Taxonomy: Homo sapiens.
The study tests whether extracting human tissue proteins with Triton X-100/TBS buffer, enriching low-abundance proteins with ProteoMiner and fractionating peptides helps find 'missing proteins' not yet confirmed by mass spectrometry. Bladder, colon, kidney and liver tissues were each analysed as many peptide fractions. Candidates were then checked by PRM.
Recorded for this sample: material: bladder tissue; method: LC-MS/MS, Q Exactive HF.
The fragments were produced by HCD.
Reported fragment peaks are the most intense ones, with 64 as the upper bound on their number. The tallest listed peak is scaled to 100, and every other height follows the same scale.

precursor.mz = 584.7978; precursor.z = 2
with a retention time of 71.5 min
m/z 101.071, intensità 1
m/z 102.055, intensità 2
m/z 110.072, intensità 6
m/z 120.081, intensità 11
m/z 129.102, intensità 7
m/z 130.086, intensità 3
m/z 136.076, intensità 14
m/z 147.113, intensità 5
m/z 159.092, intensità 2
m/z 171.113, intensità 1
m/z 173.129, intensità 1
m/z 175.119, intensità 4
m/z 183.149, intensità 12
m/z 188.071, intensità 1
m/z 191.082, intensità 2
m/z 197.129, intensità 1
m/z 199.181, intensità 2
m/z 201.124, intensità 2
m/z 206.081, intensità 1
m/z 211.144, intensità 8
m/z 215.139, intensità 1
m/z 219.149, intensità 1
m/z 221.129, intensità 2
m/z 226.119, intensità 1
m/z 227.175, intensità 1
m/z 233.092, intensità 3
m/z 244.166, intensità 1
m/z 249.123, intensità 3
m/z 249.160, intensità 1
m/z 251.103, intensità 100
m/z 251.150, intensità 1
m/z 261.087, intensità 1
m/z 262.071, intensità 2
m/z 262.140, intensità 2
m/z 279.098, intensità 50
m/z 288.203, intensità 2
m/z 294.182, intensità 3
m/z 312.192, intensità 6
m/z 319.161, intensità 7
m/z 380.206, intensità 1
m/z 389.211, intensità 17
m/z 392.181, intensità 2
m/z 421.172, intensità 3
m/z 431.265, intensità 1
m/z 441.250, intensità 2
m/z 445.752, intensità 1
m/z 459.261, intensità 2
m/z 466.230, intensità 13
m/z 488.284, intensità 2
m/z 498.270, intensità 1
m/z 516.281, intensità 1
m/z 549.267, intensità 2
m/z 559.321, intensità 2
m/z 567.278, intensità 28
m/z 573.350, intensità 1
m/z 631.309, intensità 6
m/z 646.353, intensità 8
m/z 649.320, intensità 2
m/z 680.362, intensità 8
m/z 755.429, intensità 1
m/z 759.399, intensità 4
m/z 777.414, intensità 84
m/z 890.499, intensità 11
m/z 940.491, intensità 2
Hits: {"N(deam)YLPITFGDK": 0.99}
Mods: deamidation on N1
Error: -0.1 ppm
Protein match: Stalled ribosome sensor GCN1 (GCN1, Q92616)
Protein positions: 1761-1770
Fragment annotation: 120.081: imm(F) | 129.102: y1-H2O | 130.086: y1-NH3 | 136.076: imm(Y) | 147.113: y1 | 183.149: internal LP-CO | 197.129: internal IT-H2O | 211.144: internal LP | 215.139: internal IT | 221.129: internal TF-CO | 249.123: internal TF | 251.103: a2 | 261.087: b2-H2O | 262.071: b2-NH3 | 262.140: y2 | 279.098: b2 | 294.182: internal PIT-H2O | 312.192: internal PIT | 319.161: y3 | 380.206: y7-H2O^2+ | 389.211: y7^2+ | 392.181: b3 | 421.172: internal TFGD | 445.752: y8^2+ | 459.261: internal PITF | 466.230: y4 | 516.281: internal PITFG | 549.267: y5-H2O | 567.278: y5 | 631.309: internal PITFGD | 680.362: y6 | 759.399: y7-H2O | 777.414: y7 | 890.499: y8